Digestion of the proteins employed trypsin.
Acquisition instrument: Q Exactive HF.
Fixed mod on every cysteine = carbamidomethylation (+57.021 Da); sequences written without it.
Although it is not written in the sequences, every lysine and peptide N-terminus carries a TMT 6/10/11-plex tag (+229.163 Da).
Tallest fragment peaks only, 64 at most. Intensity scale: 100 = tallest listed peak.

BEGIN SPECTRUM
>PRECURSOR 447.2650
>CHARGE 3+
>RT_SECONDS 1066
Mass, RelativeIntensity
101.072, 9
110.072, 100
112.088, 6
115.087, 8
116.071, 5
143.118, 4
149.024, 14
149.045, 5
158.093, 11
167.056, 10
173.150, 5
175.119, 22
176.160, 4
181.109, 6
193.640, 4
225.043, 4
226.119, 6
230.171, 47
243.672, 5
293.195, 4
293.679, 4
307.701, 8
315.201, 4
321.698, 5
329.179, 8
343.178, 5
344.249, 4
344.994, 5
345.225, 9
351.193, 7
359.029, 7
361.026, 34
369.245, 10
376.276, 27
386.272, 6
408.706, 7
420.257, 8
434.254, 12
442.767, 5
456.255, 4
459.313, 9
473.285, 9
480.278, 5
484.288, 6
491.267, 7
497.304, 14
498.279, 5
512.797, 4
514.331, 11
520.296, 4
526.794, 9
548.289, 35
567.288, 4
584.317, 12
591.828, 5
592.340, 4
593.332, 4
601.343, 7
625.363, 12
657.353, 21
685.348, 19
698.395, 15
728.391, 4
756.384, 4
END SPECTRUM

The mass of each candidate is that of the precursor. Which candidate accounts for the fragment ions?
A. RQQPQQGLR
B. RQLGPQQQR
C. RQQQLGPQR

RQQPQQGLR, candidate A.

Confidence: 0.99
Annotated peaks:
mz,ion
101.072,imm Q
112.088,imm R-NH3
158.093,y1-NH3
175.119,y1
193.640,b1^2+
230.171,whole tag
321.698,b3^2+
345.225,y3
386.272,b1
434.254,b5^2+
456.255,y4-NH3
473.285,y4
497.304,b2-NH3
498.279,b6^2+
514.331,b2
526.794,b7^2+
584.317,y5-NH3
601.343,y5
625.363,b3-NH3
698.395,y6